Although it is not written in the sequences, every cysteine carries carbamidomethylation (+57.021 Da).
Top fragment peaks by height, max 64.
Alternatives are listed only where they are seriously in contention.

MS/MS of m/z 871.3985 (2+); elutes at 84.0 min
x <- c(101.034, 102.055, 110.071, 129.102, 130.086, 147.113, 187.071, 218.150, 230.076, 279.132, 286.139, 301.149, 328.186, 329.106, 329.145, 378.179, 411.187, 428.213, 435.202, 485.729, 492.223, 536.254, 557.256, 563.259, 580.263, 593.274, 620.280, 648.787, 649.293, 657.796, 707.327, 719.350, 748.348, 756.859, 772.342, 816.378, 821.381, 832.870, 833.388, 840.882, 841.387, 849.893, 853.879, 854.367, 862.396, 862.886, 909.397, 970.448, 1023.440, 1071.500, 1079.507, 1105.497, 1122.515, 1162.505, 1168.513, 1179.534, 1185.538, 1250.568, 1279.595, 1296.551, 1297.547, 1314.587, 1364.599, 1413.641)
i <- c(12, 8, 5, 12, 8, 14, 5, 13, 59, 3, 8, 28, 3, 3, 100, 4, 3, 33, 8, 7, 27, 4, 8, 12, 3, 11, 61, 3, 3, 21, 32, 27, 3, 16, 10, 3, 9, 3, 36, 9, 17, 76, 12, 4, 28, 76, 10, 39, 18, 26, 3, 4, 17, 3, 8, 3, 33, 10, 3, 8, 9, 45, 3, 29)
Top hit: [Carbamyl]-GEVVENTHNVGAGGCAK
Estimated confidence: secure, 99%
Chemical formula: C69H112N24O27S; Matched intensity: 85%; Bonds covered: 16 of 16; Precursor neutral mass: 1740.782 Da; Order taken from the database: none
Peak identities:
147.113,y_1
218.150,y_2
378.179,y_3
435.202,y_4
492.223,y_5
563.259,y_6
620.280,y_7
719.350,y_8
833.388,y_9
970.448,y_10
485.729,y_10++
1071.500,y_11
536.254,y_11++
1185.538,y_12
593.274,y_12++
1314.587,y_13
657.796,y_13++
1413.641,y_14
707.327,y_14++
756.859,y_15++
821.381,y_16++
101.034,b_1
230.076,b_2
329.145,b_3
428.213,b_4
557.256,b_5
772.342,b_7
909.397,b_8
1023.440,b_9
1122.515,b_10
1179.534,b_11
1250.568,b_12
1364.599,b_14
129.102,y_1-H2O
130.086,y_1-NH3
1168.513,y_12-NH3
1297.547,y_13-NH3
648.787,y_13-H2O++
748.348,y_15-NH3++
1105.497,b_10-NH3
1162.505,b_11-NH3
301.149,a_3
862.396,precursor-H2O++
862.886,precursor-NH3++
328.186,internal-EVV
102.055,E immonium
110.071,H immonium
649.293,y_13-H2O++ iso1

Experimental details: The sample comes from Homo sapiens. Sample details: fraction: 04. Proteolysis: trypsin. MS/MS fragmentation: HCD.